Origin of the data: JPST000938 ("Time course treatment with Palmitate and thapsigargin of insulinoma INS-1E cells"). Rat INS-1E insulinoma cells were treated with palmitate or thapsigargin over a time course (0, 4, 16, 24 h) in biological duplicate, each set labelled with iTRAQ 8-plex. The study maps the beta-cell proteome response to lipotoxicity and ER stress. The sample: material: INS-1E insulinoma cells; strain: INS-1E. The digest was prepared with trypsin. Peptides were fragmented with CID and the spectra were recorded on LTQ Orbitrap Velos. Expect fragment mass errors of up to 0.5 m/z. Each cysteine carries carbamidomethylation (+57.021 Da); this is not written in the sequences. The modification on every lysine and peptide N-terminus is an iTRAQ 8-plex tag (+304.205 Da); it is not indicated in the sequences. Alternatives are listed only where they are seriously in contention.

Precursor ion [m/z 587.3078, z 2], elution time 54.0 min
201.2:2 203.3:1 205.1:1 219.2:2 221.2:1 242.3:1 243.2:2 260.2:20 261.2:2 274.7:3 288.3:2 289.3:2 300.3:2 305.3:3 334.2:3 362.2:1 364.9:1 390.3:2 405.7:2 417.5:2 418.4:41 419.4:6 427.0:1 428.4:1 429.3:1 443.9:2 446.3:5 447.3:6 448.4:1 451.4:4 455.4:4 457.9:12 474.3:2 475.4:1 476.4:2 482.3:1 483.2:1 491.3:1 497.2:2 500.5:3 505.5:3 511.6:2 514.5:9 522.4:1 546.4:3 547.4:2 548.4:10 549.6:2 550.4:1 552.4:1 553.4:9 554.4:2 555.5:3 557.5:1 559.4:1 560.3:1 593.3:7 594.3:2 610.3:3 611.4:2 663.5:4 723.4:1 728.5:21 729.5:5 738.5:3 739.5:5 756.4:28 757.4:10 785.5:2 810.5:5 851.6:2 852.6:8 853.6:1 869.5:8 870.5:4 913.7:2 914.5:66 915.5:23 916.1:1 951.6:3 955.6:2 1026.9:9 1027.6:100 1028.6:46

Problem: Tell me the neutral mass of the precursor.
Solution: A neutral mass of 1172.601 Da follows from (m/z − 1.00728) × 2.

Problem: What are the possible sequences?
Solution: LYM[Oxidation]GEIQ - 99%

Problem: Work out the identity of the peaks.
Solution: 1027.6 b6; 914.5 b5; 1028.6 b6 iso1; 418.4 b1; 756.4 y6; 915.5 b5 iso1; 728.5 b3; 260.2 y2; 757.4 y6 iso1; 553.4 a2; 593.3 y5; 419.4 b1 iso1; 446.3 y4; 729.5 b3 iso1; 738.5 y6-H2O; 785.5 b4; 594.3 y5 iso1; 390.3 a1

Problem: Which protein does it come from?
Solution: U5 small nuclear ribonucleoprotein 40 kDa protein (Snrnp40, D4A944, Rattus norvegicus), residues 394 to 400 (not unique: other genes encoding it, 1).

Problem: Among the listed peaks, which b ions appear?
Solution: b1, b3, b4, b5 and b6.

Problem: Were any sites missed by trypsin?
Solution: Count: 0.